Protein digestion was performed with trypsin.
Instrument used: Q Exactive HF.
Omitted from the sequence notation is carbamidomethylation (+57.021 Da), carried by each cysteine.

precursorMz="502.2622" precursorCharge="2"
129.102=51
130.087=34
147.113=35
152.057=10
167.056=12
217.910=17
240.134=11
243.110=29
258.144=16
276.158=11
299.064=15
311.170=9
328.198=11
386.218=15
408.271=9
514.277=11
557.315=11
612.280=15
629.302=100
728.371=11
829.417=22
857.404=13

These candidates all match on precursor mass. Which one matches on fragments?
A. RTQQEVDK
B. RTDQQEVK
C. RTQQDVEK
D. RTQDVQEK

Best fit: C

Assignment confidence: high
Ions assigned: {"y1-H2O": 129.102, "y1-NH3": 130.087, "y1": 147.113, "y2-H2O": 258.144, "y2": 276.158, "b3": 386.218, "b4": 514.277, "b5-NH3": 612.280, "b5": 629.302, "b6": 728.371, "y7-H2O": 829.417, "b7": 857.404}